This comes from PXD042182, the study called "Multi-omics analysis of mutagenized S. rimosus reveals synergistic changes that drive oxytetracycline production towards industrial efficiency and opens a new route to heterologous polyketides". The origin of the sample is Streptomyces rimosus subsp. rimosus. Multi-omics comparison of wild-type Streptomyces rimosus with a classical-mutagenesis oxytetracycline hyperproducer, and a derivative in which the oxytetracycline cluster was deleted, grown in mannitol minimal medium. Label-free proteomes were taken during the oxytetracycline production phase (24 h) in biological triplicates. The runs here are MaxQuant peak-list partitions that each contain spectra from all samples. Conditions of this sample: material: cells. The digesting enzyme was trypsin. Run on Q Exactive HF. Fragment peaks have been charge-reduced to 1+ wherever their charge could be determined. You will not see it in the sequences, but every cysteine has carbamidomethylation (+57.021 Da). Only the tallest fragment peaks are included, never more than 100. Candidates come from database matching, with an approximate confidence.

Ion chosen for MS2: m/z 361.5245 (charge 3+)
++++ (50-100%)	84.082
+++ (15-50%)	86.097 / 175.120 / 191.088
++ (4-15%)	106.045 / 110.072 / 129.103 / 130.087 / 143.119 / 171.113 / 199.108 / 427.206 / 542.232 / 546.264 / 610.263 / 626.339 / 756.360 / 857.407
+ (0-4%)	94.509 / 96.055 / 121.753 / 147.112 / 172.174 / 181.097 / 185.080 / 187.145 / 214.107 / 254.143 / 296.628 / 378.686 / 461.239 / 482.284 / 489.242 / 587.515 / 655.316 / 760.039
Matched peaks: y1 +R 175.120, y3 +HD 427.206, y3^2 214.107, y4 +D 542.232, y5 +L 655.316, y6 +T 756.360, y6^2 378.686, y7 +T 857.407, imm K-NH3 84.082, imm L/I 86.097, imm H 110.072
Call: KPTTLDHDR
Posterior probability: 99%
Modified residues: none | Calculated mass: 1081.5516 Da | Mass error: +0.0 ppm | Bonds covered: 6 of 8 | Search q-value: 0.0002 | From protein: Quinone oxidoreductase 1 (qorA2, A0ABY3YSH9) | Organism: Streptomyces rimosus | Order not fixed by the main ion series: K1-P2, H7-D8